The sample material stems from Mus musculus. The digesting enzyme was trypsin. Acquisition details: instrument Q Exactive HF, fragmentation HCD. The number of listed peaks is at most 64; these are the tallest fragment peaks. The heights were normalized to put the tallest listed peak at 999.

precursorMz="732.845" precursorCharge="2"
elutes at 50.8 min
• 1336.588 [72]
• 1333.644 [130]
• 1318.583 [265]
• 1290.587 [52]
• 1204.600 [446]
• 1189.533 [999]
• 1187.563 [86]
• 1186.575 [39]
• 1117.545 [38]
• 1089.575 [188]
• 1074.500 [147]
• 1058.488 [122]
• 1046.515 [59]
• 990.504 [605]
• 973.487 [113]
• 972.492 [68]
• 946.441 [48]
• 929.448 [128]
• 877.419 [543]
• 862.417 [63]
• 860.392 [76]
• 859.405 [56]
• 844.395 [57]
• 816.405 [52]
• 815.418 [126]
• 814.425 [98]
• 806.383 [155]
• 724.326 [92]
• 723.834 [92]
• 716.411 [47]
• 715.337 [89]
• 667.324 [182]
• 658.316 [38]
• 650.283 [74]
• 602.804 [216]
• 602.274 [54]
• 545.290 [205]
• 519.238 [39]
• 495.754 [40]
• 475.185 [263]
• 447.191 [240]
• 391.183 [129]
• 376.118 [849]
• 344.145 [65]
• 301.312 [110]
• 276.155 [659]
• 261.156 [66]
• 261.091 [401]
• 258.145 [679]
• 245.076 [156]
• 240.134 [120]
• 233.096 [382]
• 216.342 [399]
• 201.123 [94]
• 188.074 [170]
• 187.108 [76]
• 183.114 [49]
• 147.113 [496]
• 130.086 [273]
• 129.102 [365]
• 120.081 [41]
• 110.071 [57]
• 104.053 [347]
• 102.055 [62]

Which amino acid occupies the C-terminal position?
Lysine, symbol K.

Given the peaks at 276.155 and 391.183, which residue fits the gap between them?
Gap: 115.028 | Match: aspartate (D) | Residue mass: 115.027

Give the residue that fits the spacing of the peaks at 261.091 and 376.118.
The difference is 115.027, which corresponds to aspartate (D), residue mass 115.027.

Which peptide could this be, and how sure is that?
1) MEDVIARMQDEK, very high, 99%

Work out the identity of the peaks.
imm. E (102.06); imm. M (104.05); y1-H2O (129.10); y1-NH3 (130.09); y1 (147.11); a2 (233.10); int ED (245.08); y2-H2O (258.15); b2 (261.09); y2 (276.16); int EDV (344.15); b3 (376.12); y3 (391.18); a4 (447.19); b4 (475.19); y8++ (495.75); y4 (519.24); y9++ (545.29); y10++ (602.80); y5 (650.28); y11-H2O++ (658.32); y11++ (667.32); parent-H2O++ (723.83); parent-NH3++ (724.33); y6 (806.38); y7-H2O (859.41); y7-NH3 (860.39); y7 (877.42); b8 (946.44); y8-H2O (972.49); y8 (990.50); a9 (1046.52); b9 (1074.50); y9 (1089.58); y10-NH3 (1187.56); b10 (1189.53); y10 (1204.60); a11 (1290.59); b11 (1318.58); y11 (1333.64)

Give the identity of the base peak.
m/z 1189.533 is labelled b10, which refers to the first 10 residues (MEDVIARMQD), charge 1+.

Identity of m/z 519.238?
m/z: 519.238 | Ion: y4 | Description: the last 4 residues (QDEK), charge 1+

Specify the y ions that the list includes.
y1, y2, y3, y4, y5, y6, y7, y8, y9, y10 and y11.

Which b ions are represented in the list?
b2, b3, b4, b8, b9, b10 and b11.